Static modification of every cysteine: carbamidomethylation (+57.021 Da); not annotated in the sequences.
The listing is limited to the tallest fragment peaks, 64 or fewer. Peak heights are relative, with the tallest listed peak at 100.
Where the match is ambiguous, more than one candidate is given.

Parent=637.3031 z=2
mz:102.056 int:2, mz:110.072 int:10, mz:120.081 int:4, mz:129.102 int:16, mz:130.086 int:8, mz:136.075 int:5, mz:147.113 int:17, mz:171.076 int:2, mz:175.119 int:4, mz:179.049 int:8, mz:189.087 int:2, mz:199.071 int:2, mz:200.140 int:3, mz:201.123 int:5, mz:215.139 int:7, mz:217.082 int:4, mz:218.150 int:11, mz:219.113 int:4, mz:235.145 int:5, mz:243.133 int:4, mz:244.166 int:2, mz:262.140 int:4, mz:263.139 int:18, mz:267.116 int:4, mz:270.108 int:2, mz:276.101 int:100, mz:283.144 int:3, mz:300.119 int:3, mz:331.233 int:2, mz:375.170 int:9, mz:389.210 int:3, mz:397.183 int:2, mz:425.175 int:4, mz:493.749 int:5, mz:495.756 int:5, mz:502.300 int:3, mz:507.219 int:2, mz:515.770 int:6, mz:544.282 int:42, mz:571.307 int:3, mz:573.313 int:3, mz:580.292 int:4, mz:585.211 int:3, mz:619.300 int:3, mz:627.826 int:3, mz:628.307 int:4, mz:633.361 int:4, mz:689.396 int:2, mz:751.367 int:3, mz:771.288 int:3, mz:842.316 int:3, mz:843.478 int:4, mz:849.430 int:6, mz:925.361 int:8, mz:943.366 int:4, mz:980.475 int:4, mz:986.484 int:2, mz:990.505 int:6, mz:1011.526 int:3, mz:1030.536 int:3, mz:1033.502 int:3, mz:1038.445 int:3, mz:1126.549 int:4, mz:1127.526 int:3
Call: [+27.9949]-STAHCWATIAK
Probability: 40%
Other possibilities: S[+27.9949]TAHCWATIAK, probability 35%; ST[+27.9949]AHCWATIAK, probability 15%
The site of the modification is ambiguous.
Protein: ADP/ATP translocase (PSYICH_LOCUS1589, A0A9P0G7R3) | Protein's organism: Psylliodes chrysocephalus | Neutral mass: 1272.592 Da
Peak identities (top candidate):
147.113 y1
218.150 y2
331.233 y3
689.396 y6
849.430 y7
986.484 y8
493.749 y8^2+
217.082 b2
425.175 b4
585.211 b5
771.288 b6
842.316 b7
943.366 b8
129.102 y1-H2O
130.086 y1-NH3
200.140 y2-H2O
201.123 y2-NH3
199.071 b2-H2O
270.108 b3-H2O
925.361 b8-H2O
1038.445 b9-H2O
189.087 a2
397.183 a4
628.307 precursor-H2O^2+
110.072 immonium H

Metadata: The analysed material came from Psylliodes chrysocephalus. Enzyme used for proteolysis: trypsin. The instrument was Q Exactive, and the fragmentation method was HCD.